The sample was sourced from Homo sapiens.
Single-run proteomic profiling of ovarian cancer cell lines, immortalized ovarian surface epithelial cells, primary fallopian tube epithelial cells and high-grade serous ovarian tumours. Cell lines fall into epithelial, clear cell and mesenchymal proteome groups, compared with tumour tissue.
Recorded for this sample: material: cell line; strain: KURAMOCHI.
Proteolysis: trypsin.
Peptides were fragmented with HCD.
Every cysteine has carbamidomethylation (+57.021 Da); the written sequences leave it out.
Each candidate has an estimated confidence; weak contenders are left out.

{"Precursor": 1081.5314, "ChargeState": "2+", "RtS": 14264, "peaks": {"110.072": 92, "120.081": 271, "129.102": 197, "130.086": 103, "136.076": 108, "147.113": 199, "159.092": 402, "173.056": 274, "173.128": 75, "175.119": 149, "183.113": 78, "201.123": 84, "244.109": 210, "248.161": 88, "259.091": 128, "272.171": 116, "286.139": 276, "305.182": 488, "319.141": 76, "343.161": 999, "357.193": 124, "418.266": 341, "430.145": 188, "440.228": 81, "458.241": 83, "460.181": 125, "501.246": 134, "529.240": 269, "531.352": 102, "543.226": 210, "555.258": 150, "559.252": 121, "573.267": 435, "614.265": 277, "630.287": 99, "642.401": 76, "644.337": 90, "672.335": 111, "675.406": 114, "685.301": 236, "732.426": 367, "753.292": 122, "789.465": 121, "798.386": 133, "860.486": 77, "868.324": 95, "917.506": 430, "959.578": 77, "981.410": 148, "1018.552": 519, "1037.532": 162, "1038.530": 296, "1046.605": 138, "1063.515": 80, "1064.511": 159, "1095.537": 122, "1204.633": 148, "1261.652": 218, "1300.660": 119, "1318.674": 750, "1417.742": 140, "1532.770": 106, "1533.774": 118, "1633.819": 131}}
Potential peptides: {"[+43.0058]-EIGWTDVGGWTGQGGSILGTK": "near certain, 99%"}
Chemical formula: C95H144N26O32 | Monoisotopic mass: 2161.0440 Da | Explained intensity: 64% | Source protein: ATP-dependent 6-phosphofructokinase, platelet type (PFKP, Q01813) | Protein positions: 460-480 | Order not shown by the fragments: G15-S16
What each peak is:
| m/z | ion |
|---|---|
| 129.102 | y1-H2O |
| 130.086 | y1-NH3 |
| 147.113 | y1 |
| 159.092 | immonium W |
| 173.056 | b1 |
| 173.128 | internal-SI-CO |
| 183.113 | internal-SI-H2O |
| 201.123 | internal-SI |
| 244.109 | internal-GW |
| 248.161 | y2 |
| 286.139 | b2 |
| 305.182 | y3 |
| 343.161 | b3 |
| 357.193 | internal-IGW |
| 418.266 | y4 |
| 458.241 | internal-IGWT |
| 460.181 | internal-GWTD |
| 501.246 | a4 |
| 529.240 | b4 |
| 531.352 | y5 |
| 630.287 | b5 |
| 675.406 | y7 |
| 732.426 | y8 |
| 860.486 | y9 |
| 917.506 | y10 |
| 1018.552 | y11 |
| 1204.633 | y12 |
| 1261.652 | y13 |
| 1300.660 | y14-H2O |
| 1318.674 | y14 |
| 1417.742 | y15 |
| 1532.770 | y16 |
| 1533.774 | y16 iso1 |
| 1633.819 | y17 |